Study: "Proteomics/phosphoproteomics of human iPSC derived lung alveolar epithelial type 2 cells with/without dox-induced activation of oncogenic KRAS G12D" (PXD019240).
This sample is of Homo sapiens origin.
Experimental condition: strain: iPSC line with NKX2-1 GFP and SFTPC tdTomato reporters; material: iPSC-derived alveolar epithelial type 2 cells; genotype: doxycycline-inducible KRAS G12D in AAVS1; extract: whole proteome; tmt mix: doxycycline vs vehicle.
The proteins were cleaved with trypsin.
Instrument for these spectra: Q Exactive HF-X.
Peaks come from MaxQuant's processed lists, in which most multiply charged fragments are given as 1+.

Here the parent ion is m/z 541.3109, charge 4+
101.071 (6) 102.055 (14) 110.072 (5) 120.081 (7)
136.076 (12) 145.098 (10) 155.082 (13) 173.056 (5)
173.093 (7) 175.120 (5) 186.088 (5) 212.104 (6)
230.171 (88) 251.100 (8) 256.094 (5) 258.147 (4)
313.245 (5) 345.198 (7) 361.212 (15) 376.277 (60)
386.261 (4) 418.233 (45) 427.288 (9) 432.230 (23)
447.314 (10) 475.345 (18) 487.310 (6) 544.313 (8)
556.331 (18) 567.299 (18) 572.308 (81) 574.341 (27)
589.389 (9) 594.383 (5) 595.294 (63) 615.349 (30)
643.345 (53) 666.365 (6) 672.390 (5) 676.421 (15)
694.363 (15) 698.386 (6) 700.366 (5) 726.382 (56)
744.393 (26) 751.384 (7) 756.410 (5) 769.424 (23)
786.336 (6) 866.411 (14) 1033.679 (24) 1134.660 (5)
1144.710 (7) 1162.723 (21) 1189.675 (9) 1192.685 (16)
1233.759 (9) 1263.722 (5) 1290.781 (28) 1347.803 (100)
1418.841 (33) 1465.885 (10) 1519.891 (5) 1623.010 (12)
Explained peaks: 376.277 -> y1 | 475.345 -> y2 | 589.389 -> y3 | 676.421 -> y4 | 1033.679 -> y5 | 1162.723 -> y6 | 1233.759 -> y7 | 1290.781 -> y8 | 1347.803 -> y9 | 1418.841 -> y10 | 1519.891 -> y11 | 361.212 -> b1 | 418.233 -> b2 | 572.308 -> b4 | 643.345 -> b5 | 744.393 -> b6 | 1144.710 -> y6-H2O | 726.382 -> b6-H2O | 544.313 -> a4 | 615.349 -> a5 | 145.098 -> int. AT-CO | 155.082 -> int. GP | 173.093 -> int. AT | 186.088 -> int. AGG | 212.104 -> int. GPG | 487.310 -> int. EK[TMT6plex] | 556.331 -> int. EK[TMT6plex]S-H2O | 574.341 -> int. EK[TMT6plex]S | 102.055 -> immonium E | 230.171 -> tag ion
Call: [TMT6plex]-MGPGATAGGAEK[TMT6plex]SNVK[TMT6plex], 99%
Molecular formula: C84[13C]12H163N22[15N]3O28S | Calculated monoisotopic mass: 2161.2134 Da | Error: +0.5 ppm | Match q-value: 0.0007 | From protein: Ras-related protein Rab-1A (RAB1A, P62820) | Position in protein: 176-191 | Organism: Homo sapiens | Order taken from the database: P3-G4